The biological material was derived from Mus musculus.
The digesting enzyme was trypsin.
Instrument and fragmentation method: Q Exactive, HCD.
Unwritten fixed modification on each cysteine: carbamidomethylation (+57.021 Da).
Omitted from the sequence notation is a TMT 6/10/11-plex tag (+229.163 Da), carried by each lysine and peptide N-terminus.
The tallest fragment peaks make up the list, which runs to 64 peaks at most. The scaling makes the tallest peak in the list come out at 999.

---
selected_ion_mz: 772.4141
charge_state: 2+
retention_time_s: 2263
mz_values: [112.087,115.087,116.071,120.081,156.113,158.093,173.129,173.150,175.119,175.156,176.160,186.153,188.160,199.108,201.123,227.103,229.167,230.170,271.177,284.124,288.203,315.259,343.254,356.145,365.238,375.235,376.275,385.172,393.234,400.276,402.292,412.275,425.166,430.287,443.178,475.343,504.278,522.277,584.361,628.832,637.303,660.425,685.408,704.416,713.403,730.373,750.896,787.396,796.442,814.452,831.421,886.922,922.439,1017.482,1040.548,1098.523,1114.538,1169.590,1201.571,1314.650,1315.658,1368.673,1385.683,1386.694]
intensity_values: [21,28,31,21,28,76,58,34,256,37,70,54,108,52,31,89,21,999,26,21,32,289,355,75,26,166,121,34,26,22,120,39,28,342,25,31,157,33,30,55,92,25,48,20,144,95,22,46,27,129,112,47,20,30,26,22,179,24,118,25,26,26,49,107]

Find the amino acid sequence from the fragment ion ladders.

Precursor m/z 772.4141 at 2+ works out to 1542.814 Da neutral mass.

y series read C-terminus first; origin at water plus a proton (19.018):
y1 175.119: +156.101 = R
y2 288.203: +113.084 = L/I
y3 375.235: +87.032 = S
y4 504.278: +129.043 = E
y6 730.373: +226.095 = a gap that could be E + P
y7 831.421: +101.048 = T
y? 1017.482: +186.061 = a gap that could be W, or A + D, or E + G
y? 1114.538: +97.056 = P
y? 1201.571: +87.033 = S
How far from the last y ion to MH+? 342.25 = L/I with the terminal +229.16

The b series is read from the N-terminus and starts from a proton (1.007):
b1 343.254: +342.247 = L/I with the terminal +229.16
b2 430.287: +87.033 = S
b4 584.361: +154.074 = a gap that could be G + P
b5 713.403: +129.042 = E
b6 814.452: +101.049 = T
b8 1040.548: +226.096 = a gap that could be E + P
b9 1169.590: +129.042 = E
What remains between the final b ion and the whole peptide (MH+, less water)? 356.22 = an open gap

Joining the ladders at b 584.361 and y 1017.482: 57.01 = G

What the steps support is LSPGET<gap 226.096>ESLR; they leave the rest open. L is written for L/I.

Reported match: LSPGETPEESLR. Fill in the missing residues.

- PE: calculated 226.095, observed 226.096
Its calculated mass is 1542.809 Da, and the precursor gives 1542.814.

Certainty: almost certain, 99%
Interpreted peaks: 112.087 is R-NH3 immonium; 158.093 is y1-NH3; 173.129 is SL-CO internal; 175.119 is y1; 199.108 is TP internal; 201.123 is SL internal; 227.103 is PE internal; 230.170 is whole tag; 271.177 is y2-NH3; 284.124 is PGE internal; 288.203 is y2; 315.259 is a1; 343.254 is b1; 356.145 is PEE internal; 375.235 is y3; 385.172 is PGET internal; 402.292 is a2; 412.275 is b2-H2O; 430.287 is b2; 443.178 is PEES internal; 504.278 is y4; 584.361 is b4; 685.408 is a5; 713.403 is b5; 730.373 is y6; 796.442 is b6-H2O; 814.452 is b6; 831.421 is y7; 1017.482 is y9; 1040.548 is b8; 1114.538 is y10; 1169.590 is b9; 1201.571 is y11